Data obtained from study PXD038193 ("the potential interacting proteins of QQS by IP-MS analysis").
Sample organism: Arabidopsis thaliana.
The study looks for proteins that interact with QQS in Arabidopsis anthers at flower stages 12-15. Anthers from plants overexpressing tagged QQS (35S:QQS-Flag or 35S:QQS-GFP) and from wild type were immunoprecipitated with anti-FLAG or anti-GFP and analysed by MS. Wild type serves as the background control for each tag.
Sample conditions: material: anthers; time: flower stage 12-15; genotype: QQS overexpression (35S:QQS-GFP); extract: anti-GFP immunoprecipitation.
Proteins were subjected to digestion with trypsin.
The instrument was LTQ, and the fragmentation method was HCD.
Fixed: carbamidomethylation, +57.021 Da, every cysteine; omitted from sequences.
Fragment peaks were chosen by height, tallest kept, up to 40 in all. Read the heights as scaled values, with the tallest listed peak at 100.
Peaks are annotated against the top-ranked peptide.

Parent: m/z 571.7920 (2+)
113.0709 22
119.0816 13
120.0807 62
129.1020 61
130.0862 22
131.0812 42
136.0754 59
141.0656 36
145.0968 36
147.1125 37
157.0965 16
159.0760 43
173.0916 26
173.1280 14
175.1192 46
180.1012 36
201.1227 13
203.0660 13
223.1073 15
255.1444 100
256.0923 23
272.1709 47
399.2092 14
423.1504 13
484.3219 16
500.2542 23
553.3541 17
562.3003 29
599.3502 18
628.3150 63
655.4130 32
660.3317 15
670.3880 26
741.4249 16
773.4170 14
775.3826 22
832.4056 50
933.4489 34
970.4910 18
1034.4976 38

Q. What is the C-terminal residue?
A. Arginine [R].

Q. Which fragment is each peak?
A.
y2-NH3	255.1444
y2	272.1709
y1	175.1192
a2	145.0968
b2	173.0916
y6	670.3880
y5	599.3502
y9	970.4910
y7	741.4249
y4	484.3219

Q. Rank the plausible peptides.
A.
  TANDAADLVPR 0.99
Looks chimeric with: GTDSYGVTTGFGATSHR, 3+, precursor 571.93. Ions: b2 159.0760, y3 399.2092, y4 500.2542, y6 628.3150, y7 775.3826, y8 832.4056, y9 933.4489, y10 1034.4976